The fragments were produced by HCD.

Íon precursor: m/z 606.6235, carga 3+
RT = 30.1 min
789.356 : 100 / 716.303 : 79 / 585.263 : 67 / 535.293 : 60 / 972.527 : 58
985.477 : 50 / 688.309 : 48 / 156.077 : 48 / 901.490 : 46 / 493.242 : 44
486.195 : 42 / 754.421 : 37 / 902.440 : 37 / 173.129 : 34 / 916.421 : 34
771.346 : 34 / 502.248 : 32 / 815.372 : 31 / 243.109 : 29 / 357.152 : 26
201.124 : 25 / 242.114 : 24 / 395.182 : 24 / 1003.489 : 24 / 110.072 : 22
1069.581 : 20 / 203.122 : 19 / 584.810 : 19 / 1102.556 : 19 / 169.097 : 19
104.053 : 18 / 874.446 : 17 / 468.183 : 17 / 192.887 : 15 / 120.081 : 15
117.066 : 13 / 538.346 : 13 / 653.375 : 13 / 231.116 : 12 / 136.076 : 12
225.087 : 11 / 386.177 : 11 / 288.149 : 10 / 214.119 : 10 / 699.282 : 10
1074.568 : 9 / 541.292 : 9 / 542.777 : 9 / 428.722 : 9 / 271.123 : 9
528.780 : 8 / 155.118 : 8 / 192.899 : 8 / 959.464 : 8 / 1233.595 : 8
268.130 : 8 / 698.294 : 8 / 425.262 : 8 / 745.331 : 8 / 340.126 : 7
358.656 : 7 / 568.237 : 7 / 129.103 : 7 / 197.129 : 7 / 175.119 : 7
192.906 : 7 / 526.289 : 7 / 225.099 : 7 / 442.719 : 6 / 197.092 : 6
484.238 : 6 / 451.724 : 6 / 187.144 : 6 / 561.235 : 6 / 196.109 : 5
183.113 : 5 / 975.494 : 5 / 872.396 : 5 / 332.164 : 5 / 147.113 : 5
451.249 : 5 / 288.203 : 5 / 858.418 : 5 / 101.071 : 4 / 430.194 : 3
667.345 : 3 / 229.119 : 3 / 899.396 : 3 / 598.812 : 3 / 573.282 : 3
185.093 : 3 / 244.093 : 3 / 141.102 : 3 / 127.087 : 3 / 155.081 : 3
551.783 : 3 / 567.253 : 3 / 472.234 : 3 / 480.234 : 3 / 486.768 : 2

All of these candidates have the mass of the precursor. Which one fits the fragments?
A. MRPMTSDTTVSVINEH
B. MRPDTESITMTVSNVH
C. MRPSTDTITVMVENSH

C, namely MRPSTDTITVMVENSH. How many b and y ions match? 2 for A, 2 for B and 22 for C.

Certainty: confident
Peaks accounted for: b7 at 789.36, y6 at 716.30, y5 at 585.26, b9-H2O at 985.48, b6 at 688.31, y1 at 156.08, b9-H2O(2+) at 493.24, y4 at 486.20, b8 at 902.44, internal-TV-CO at 173.13, y8 at 916.42, b7-H2O at 771.35, b9(2+) at 502.25, y7 at 815.37, y2 at 243.11, y3 at 357.15, internal-TV at 201.12, b7(2+) at 395.18, b9 at 1003.49, Imm-H at 110.07, internal-VM-CO at 203.12, b10 at 1102.56, Imm-M at 104.05, a8 at 874.45, y4-H2O at 468.18, internal-VM at 231.12, b7-H2O(2+) at 386.18, b2 at 288.15, y6-NH3 at 699.28, a10 at 1074.57, b10-H2O(2+) at 542.78, b2-NH3 at 271.12, b11 at 1233.60, y6-H2O at 698.29, y3-NH3 at 340.13, y6(2+) at 358.66, y5-NH3 at 568.24, y2-H2O at 225.10, b8-H2O(2+) at 442.72, b8(2+) at 451.72, internal-TV-H2O at 183.11, a9 at 975.49, internal-TVM at 332.16, internal-VENS at 430.19, internal-VE at 229.12, y8-NH3 at 899.40, b5 at 573.28, internal-PS at 185.09, internal-EN at 244.09, b10(2+) at 551.78, y5-H2O at 567.25, b4 at 472.23